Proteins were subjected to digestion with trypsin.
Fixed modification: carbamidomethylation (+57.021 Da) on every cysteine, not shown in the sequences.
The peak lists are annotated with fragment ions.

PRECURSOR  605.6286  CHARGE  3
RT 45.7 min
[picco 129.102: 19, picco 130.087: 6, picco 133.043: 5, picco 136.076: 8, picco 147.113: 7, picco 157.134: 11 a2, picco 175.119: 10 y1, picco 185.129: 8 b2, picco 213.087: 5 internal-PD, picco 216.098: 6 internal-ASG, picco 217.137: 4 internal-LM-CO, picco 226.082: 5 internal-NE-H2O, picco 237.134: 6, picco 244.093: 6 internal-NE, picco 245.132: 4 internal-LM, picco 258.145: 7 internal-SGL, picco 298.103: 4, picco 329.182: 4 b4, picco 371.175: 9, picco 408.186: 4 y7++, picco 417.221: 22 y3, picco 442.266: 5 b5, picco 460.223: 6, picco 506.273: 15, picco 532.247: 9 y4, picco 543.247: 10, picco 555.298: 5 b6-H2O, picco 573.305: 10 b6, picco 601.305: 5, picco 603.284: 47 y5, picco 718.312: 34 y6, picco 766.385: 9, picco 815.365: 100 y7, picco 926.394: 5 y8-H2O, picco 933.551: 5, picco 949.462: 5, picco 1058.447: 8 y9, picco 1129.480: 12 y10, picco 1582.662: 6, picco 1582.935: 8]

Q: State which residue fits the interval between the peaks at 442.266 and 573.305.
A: The spacing of 131.039 matches methionine (M), whose residue mass is 131.040.

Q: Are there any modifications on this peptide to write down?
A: No.

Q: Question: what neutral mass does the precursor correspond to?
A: 1813.864 Da, which is the difference m/z − 1.00728 multiplied by 3.

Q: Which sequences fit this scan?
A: LASGLMIANEPDADNQR
Confidence: 99%